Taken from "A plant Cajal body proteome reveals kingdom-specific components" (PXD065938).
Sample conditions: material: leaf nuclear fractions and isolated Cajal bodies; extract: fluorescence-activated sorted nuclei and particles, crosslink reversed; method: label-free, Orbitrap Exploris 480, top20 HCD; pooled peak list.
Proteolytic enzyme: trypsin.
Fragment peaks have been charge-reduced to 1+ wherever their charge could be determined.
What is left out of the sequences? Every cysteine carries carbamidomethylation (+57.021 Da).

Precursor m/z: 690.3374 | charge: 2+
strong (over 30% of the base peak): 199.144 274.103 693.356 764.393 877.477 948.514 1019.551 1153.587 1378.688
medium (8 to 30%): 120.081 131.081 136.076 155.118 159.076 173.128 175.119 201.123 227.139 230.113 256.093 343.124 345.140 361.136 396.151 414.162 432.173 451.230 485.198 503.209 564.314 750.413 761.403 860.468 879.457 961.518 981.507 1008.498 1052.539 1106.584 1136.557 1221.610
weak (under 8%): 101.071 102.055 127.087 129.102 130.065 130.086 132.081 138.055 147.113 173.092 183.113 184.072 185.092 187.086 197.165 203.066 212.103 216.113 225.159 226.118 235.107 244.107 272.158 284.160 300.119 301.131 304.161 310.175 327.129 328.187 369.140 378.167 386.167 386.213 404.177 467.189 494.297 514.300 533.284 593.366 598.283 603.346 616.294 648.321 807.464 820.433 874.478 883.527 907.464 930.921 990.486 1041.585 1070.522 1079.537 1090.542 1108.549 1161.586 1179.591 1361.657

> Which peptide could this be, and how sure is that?
SADSAALAELFER, 0.90

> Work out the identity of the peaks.
Imm-E 102.055, Imm-F 120.081, a2 131.081, b2 159.076, y1 175.119, int. DS 203.066, int. SAA-18 212.103, int. SAA 230.113, b3-18 256.093, b3 274.103, y2 304.161, b4-18 343.124, int. ADSA 345.140, b4 361.136, a5 404.177, b5-18 414.162, b5 432.173, y3 451.230, b6-18 485.198, b6 503.209, y4 564.314, b7-18 598.283, b7 616.294, y5 693.356, y6 764.393, y7 877.477, y8 948.514, y9 1019.551, y10 1106.584, y11 1221.610

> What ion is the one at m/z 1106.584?
The ion at m/z 1106.584 is y10, corresponding to the last 10 residues (SAALAELFER), charge 1+.